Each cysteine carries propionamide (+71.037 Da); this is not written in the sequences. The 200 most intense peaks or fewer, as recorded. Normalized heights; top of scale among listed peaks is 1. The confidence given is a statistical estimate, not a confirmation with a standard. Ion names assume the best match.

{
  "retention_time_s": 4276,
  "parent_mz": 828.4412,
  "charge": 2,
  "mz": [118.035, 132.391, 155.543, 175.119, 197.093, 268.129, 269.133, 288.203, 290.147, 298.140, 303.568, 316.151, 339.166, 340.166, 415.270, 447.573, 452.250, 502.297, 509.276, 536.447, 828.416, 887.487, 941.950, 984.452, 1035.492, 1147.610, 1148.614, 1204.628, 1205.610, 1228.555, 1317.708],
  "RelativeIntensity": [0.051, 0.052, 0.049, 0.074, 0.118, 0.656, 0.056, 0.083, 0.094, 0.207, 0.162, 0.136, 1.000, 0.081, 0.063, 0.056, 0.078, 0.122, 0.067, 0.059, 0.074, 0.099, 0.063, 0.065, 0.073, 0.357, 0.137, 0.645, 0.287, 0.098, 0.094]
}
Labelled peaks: y1+ +R = 175.119 | y2+ +D = 290.147 | y4+ +LV = 502.297 | y8+ = 887.487 | y10+ +PY = 1147.610 | y11+ +G = 1204.628 | y12+ +I = 1317.708 | b2+ +[Formyl]-AP = 197.093 | b3+ +A = 268.129 | b4+ +A = 339.166 | b5+ +I = 452.250 | b6+ +G = 509.276 | b3+ iso1 = 269.133 | b4+ iso1 = 340.166 | y10+ iso1 = 1148.614
Interpretation: [Formyl]-APAAIGPYSQAVLVDR
How sure: good
Also possible: none found
Modifications: formylation on the N-terminus | Formula: C74H118N20O23 | Calculated monoisotopic mass: 1654.8679 Da | Explained intensity: 70% | Source protein: 2-iminobutanoate/2-iminopropanoate deaminase (RIDA, Q3T114) | Order not fixed by the main ion series: A1-P2, P7-Y8, S9-V12, L13-V14

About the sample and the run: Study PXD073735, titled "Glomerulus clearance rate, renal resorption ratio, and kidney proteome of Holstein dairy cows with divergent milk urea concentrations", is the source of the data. Taxonomy: Bos taurus. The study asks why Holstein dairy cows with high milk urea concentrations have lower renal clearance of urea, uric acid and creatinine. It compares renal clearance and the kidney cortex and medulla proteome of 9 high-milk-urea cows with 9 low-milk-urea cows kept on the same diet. Sample conditions: strain: German Holstein; material: kidney cortex and medulla; medium: total mixed ration, 15% crude protein. Proteins were subjected to digestion with trypsin. Source instrument: Q Exactive HF.